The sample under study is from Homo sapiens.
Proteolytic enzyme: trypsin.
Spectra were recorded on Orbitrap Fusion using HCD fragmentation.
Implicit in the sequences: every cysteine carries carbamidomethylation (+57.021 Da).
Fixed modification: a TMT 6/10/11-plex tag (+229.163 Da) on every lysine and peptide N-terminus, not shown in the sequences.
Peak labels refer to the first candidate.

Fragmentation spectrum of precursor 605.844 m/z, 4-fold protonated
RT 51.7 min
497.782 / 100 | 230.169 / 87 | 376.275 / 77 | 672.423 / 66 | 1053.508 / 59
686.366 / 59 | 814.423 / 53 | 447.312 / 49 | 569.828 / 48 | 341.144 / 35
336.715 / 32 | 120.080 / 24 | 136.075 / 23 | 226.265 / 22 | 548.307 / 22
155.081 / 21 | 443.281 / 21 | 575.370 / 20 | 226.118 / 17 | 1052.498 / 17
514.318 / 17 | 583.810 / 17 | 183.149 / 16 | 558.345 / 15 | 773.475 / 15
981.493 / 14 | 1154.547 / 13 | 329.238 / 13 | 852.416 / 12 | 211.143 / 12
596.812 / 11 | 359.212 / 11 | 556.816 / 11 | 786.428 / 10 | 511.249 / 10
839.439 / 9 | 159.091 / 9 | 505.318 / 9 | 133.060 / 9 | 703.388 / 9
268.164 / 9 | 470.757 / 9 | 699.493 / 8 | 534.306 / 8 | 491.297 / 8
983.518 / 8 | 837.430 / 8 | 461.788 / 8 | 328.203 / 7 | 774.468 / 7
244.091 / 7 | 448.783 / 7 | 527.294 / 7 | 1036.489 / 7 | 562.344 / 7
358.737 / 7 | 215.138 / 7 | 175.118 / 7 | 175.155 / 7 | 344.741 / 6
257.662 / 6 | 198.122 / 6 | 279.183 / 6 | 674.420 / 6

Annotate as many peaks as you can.
ion	m/z
y1+	376.275
y2+	447.312
y3+	575.370
y4+	672.423
y4++	336.715
y5+	773.475
b1+	329.238
b2+	443.281
b3+	514.318
b5+	686.366
b6+	814.423
y3-NH3+	558.345
y4-NH3++	328.203
a6+	786.428
internal PGA	226.118
internal AGD	244.091
internal LGP	268.164
internal DQP	341.144
internal PGADLG	511.249
whole tag	230.169

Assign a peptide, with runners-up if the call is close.
#1 VNAGDQPGADLGPLITPQAK: confident

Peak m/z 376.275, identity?
The peak at m/z 376.275 is assigned to y1+, which represents the last residue (K), charge 1+.

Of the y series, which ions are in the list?
y1, y2, y3, y4 and y5.

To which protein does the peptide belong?
Methylmalonate-semialdehyde/malonate-semialdehyde dehydrogenase [acylating], mitochondrial (ALDH6A1, Q02252), residues 345 to 364.